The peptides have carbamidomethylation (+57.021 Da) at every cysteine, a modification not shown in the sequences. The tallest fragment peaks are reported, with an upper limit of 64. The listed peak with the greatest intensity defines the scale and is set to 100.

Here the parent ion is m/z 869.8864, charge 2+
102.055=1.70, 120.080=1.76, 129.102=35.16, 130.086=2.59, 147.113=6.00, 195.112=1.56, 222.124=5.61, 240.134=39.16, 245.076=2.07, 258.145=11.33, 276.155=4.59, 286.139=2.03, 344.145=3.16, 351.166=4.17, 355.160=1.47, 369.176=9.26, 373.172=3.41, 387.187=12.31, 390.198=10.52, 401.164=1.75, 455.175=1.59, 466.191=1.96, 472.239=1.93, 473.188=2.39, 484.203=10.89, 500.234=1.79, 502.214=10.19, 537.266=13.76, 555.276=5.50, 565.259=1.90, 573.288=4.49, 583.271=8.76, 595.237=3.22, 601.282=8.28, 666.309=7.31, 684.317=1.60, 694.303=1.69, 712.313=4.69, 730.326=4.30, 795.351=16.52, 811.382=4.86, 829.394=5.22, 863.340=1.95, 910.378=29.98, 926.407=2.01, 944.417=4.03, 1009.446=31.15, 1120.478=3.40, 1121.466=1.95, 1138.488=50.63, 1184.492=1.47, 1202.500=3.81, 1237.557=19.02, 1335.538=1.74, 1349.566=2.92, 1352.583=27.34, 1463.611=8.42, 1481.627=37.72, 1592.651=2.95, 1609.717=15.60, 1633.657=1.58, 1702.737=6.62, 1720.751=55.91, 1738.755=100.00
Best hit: EKEDVEVDEEFNEK [secure]
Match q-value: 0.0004; Precursor neutral mass: 1737.758 Da; Stretches of unproven order: none
Interpreted peaks:
102.055 → a1
120.080 → Imm-F
129.102 → y1-H2O
130.086 → y1-NH3
147.113 → y1
240.134 → b2-H2O
245.076 → int. ED
258.145 → b2
276.155 → y2
344.145 → int. EDV
369.176 → b3-H2O
373.172 → y3-NH3
387.187 → b3
390.198 → y3
472.239 → int. KEDV
473.188 → int. EDVE
484.203 → b4-H2O
502.214 → b4
537.266 → y4
573.288 → a5
583.271 → b5-H2O
601.282 → b5
666.309 → y5
712.313 → b6-H2O
730.326 → b6
795.351 → y6
811.382 → b7-H2O
829.394 → b7
910.378 → y7
926.407 → b8-H2O
944.417 → b8
1009.446 → y8
1120.478 → y9-H2O
1121.466 → y9-NH3
1138.488 → y9
1184.492 → b10-H2O
1202.500 → b10
1237.557 → y10
1349.566 → b11
1352.583 → y11
1463.611 → b12
1481.627 → y12
1592.651 → b13
1609.717 → y13
1738.755 → precursor

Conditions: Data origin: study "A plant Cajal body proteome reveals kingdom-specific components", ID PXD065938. Sample source (organism): Nicotiana benthamiana. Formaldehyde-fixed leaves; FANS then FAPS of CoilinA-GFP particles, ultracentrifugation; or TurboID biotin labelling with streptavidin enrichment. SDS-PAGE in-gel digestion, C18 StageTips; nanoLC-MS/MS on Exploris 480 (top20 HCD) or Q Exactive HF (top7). Experimental condition: material: leaf nuclear fractions and isolated Cajal bodies; extract: fluorescence-activated sorted nuclei and particles, crosslink reversed; method: label-free, Orbitrap Exploris 480, top20 HCD; pooled peak list. The peptides result from digestion with trypsin. Fragment peaks have been charge-reduced to 1+ wherever their charge could be determined.